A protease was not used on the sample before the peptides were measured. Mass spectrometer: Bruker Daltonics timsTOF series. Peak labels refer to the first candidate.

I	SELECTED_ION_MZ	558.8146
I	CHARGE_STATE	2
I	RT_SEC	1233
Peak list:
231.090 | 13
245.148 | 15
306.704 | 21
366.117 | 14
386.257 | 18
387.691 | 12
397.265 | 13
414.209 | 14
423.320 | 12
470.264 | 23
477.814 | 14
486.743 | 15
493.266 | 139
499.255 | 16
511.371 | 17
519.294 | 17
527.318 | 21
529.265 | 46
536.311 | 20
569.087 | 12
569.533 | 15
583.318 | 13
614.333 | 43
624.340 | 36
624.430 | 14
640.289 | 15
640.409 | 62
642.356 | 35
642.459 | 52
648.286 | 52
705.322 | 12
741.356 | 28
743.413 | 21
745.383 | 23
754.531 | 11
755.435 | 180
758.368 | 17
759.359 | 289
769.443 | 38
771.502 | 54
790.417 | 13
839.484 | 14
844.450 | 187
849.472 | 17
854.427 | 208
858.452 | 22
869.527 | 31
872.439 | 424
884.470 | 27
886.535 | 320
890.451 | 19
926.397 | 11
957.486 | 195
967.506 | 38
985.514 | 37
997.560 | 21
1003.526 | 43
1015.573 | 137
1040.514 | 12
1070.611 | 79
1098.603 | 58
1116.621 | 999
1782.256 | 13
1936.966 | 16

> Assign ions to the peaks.
386.257 -> y6 2+, 493.266 -> b8 2+, 511.371 -> internal RKIL, 527.318 -> internal ERKI, 529.265 -> internal DERK, 642.459 -> y5, 741.356 -> b6-H2O, 759.359 -> b6, 771.502 -> y6, 844.450 -> a7, 854.427 -> b7-H2O, 872.439 -> b7, 886.535 -> y7, 967.506 -> b8-H2O, 985.514 -> b8, 997.560 -> y8-H2O, 1015.573 -> y8, 1116.621 -> p

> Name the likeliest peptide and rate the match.
TEDERKILL
Match confidence: very high, 99%

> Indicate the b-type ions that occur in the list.
b6, b7 and b8.

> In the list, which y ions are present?
y5, y6, y7 and y8.